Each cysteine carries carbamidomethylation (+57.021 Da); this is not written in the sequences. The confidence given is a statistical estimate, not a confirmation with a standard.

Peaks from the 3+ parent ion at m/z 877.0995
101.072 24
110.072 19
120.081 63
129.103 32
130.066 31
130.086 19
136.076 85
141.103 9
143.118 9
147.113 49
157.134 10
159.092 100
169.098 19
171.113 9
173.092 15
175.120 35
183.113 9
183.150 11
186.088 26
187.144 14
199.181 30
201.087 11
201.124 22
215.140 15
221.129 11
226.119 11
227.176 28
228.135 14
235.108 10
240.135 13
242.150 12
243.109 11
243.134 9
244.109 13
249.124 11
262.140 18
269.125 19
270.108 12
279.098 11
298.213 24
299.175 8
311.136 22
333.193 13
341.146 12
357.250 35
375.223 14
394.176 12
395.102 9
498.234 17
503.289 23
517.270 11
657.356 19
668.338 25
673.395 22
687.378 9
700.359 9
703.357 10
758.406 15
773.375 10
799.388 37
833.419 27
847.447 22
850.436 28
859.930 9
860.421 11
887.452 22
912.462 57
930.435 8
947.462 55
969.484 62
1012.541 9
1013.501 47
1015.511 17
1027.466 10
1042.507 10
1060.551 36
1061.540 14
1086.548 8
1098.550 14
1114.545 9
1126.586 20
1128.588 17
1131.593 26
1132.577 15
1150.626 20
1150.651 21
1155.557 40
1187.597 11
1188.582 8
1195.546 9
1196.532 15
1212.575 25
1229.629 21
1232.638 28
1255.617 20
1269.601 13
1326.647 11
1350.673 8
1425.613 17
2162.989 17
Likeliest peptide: ERPDGIMLGWGGQTALNCGLQLDK
Estimated confidence: 99%
Modified residues: only the fixed ones | Explained intensity: 40% | Backbone bonds with an ion: 18 of 23 | Protein match: Carbamoyl phosphate synthase arginine-specific large chain (Tb05.6E7.720, Q57U86) | Protein positions: 446-469 | Taxon: Trypanosoma brucei | Precursor neutral mass: 2628.277 Da
Identified fragments:
| m/z | ion |
|---|---|
| 147.113 | y1 +K |
| 262.140 | y2 +D |
| 375.223 | y3 +L |
| 503.289 | y4 +Q |
| 673.395 | y6 +GL |
| 833.419 | y7 +C |
| 947.462 | y8 +N |
| 1060.551 | y9 +L |
| 1131.593 | y10 +A |
| 1232.638 | y11 +T |
| 498.234 | b4 |
| 668.338 | b6 +GI |
| 799.388 | b7 +M |
| 912.462 | b8 +L |
| 969.484 | b9 +G |
| 1155.557 | b10 +W |
| 1212.575 | b11 +G |
| 1269.601 | b12 +G |
| 129.103 | y1-H2O |
| 130.086 | y1-NH3 |
| 930.435 | y8-NH3 |
| 1114.545 | y10-NH3 |
| 700.359 | y13-H2O²⁺ |
| 269.125 | b2-NH3 |
| 1195.546 | b11-NH3 |
| 243.109 | int GGQ |
| 270.108 | int PDG |
| 299.175 | int ALN |
| 101.072 | Imm-Q |
| 159.092 | Imm-W |

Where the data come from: Species of origin: Trypanosoma brucei. The sample: material: cells; time: bloodstream form. Proteins were cut into peptides with trypsin. Instrument = Q Exactive. Charge deconvolution was applied to those fragments whose charge was readable.